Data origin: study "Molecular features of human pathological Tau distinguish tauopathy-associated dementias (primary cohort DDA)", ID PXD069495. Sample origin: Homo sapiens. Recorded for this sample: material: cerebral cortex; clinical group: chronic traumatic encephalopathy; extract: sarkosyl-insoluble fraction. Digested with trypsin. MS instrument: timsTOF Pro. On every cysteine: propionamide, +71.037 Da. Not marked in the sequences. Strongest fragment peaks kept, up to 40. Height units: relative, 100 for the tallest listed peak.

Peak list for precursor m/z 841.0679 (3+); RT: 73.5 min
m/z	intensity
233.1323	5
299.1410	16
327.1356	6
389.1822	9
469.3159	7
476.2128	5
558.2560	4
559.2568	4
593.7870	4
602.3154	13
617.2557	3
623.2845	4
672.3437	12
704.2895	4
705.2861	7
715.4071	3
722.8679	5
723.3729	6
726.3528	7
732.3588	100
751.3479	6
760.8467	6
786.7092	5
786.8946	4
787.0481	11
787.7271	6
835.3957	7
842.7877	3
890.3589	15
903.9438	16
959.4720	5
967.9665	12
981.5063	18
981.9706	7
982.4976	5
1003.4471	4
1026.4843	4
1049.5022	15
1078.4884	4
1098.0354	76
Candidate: YYPYQSFQTPQHPSFLFQDK
ID confidence: highly likely, 90%
Calculated mass: 2520.1750 Da
Intensity explained: 74%
Cleavages seen: 9 of 19
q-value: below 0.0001
Order not shown by the fragments: S6-F7, P10-H12, P13-K20
Fragment assignments: a2 at 299.1410; b2 at 327.1356; internal PYQ at 389.1822; internal PYQS at 476.2128; internal PYQSF at 623.2845; y11++ at 672.3437; y12++ at 722.8679; y12++ 13C at 723.3729; y18+++ at 732.3588; internal PYQSFQ at 751.3479; y19+++ at 786.7092; y13++ at 786.8946; y19+++ 13C at 787.0481; precursor-NH3+++ at 835.3957; y15++ at 903.9438; y16-NH3++ at 959.4720; y16++ at 967.9665; y8 at 981.5063; y17++ at 1049.5022; y18++ at 1098.0354